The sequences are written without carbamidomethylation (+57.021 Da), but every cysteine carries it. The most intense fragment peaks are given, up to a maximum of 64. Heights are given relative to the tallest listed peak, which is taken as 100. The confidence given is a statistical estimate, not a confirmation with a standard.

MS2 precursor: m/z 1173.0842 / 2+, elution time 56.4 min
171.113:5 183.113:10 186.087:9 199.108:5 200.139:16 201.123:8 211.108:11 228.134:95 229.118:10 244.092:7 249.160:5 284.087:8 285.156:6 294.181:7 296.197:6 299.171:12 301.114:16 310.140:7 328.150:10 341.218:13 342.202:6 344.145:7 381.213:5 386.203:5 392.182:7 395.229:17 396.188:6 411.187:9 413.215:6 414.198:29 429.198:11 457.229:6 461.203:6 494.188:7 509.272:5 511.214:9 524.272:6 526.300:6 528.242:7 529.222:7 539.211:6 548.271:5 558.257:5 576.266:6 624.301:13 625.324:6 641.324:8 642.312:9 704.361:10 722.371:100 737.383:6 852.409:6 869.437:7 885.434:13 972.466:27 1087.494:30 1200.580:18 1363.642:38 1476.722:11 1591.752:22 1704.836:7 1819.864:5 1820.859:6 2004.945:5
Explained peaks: 171.113 is internal IG; 186.087 is internal GQ; 199.108 is internal PT; 200.139 is a2; 201.123 is internal DI-CO; 211.108 is b2-NH3; 228.134 is b2; 229.118 is internal DI; 244.092 is internal QD; 285.156 is internal NIG; 294.181 is y2; 299.171 is internal IGQ; 301.114 is internal GQD; 310.140 is internal PTE-H2O; 328.150 is internal PTE; 341.218 is b3; 342.202 is internal IDI; 344.145 is internal DID; 381.213 is b4-NH3; 392.182 is internal DIY; 395.229 is y3; 413.215 is internal NIGQ; 414.198 is internal IGQD; 429.198 is internal PTET; 457.229 is internal DIDI; 509.272 is b5-NH3; 524.272 is y4; 526.300 is b5; 576.266 is internal PTETF; 624.301 is b6-NH3; 625.324 is y5; 641.324 is b6; 704.361 is y6-H2O; 722.371 is y6; 737.383 is b7-NH3; 852.409 is b8-NH3; 869.437 is b8; 885.434 is y7; 972.466 is y8; 1087.494 is y9; 1200.580 is y10; 1363.642 is y11; 1476.722 is y12; 1591.752 is y13; 1704.836 is y14; 1819.864 is y15; 1820.859 is y15 13C; 2004.945 is y17
Match: INIGQDIDIYIDSYPTETFK
Chance of being right: 99%
Mods: none
Calculated mass: 2344.1475 Da
Precursor error: +2.7 ppm
Bond coverage: 16 of 19
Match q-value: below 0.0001
Measured neutral mass: 2344.154 Da

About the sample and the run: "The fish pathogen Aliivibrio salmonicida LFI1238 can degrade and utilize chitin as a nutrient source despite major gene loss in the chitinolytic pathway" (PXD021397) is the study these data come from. This one is from Aliivibrio salmonicida LFI1238. Conditions of this sample: strain: LFI1238; medium: minimal medium with 1% beta-chitin as sole carbon source; time: mid-exponential phase. The peptides come from proteins digested with trypsin. Measured on Q Exactive (HCD).